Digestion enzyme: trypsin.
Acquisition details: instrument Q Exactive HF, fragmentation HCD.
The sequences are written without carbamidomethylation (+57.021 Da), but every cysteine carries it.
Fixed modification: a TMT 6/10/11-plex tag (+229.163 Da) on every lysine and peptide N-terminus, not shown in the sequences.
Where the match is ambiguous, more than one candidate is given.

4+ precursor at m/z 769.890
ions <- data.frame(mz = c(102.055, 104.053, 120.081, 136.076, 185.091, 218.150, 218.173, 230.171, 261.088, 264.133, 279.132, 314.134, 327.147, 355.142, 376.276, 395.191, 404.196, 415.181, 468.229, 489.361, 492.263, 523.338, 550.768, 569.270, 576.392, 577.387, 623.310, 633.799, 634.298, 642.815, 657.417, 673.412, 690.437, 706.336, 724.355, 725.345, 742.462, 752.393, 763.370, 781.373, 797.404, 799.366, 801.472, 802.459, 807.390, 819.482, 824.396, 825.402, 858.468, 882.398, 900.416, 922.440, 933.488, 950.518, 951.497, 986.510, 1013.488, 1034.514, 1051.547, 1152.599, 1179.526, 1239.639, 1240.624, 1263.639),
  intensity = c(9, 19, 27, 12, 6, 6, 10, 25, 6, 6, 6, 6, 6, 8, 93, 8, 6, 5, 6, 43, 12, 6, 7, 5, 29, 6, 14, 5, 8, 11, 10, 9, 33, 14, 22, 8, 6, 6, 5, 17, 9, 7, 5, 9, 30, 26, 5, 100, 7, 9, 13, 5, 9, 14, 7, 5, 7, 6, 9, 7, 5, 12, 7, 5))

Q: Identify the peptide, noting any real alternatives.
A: DFMTTPPCITTETISTTMENSLK
Estimated confidence: very strong
Not ruled out: nothing close

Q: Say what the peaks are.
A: 102.055 is Imm-E, 104.053 is Imm-M, 120.081 is Imm-F, 230.171 is tag ion, 261.088 is internal ME, 355.142 is internal PPC, 376.276 is y_1, 468.229 is internal PPCI, 489.361 is y_2, 492.263 is b_2, 576.392 is y_3, 623.310 is b_3, 673.412 is y_4-17, 690.437 is y_4, 706.336 is b_4-18, 724.355 is b_4, 797.404 is a_5, 801.472 is y_5-18, 802.459 is y_5-17, 807.390 is b_5-18, 819.482 is y_5, 825.402 is b_5, 922.440 is b_6, 933.488 is y_6-17, 950.518 is y_6, 1051.547 is y_7, 1152.599 is y_8, 1179.526 is b_8, 1239.639 is y_9

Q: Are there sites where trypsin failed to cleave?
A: None were missed.